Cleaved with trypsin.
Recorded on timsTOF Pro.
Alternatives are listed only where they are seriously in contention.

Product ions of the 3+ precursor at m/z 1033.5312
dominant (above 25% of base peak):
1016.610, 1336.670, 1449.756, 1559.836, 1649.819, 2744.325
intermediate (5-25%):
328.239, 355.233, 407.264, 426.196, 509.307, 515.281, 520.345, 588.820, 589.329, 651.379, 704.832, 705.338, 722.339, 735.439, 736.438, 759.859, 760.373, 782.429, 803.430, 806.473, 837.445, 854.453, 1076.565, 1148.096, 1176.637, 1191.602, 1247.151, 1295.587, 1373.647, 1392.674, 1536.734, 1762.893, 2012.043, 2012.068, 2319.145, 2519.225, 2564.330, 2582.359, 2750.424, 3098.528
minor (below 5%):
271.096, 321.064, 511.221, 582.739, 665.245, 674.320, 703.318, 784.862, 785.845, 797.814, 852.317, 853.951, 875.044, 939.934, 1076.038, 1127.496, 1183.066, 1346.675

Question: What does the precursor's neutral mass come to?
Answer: The calculation (m/z − 1.00728) × 3 returns 3097.572 Da.

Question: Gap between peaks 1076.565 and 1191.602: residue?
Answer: The spacing comes out at 115.037. That corresponds to aspartate (D), residue mass 115.027.

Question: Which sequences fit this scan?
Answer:
1. AVALPQAEGPAADNSSGLIC(cam)C(cam)PLASQIFLK 99%

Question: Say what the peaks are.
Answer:
355.233: b4
407.264: y3
426.196: int(PQAE)
520.345: y4
588.820: y10(2+)
651.379: b7
735.439: y6
806.473: y7
837.445: b9
853.951: y15(2+)
854.453: y15(2+)+i
1016.610: y9
1076.565: b12
1176.637: y10
1191.602: b13
1336.670: y11
1392.674: b15
1449.756: y12
1536.734: b17
1649.819: b18
1762.893: b19
2319.145: y22
2519.225: y24
2744.325: y26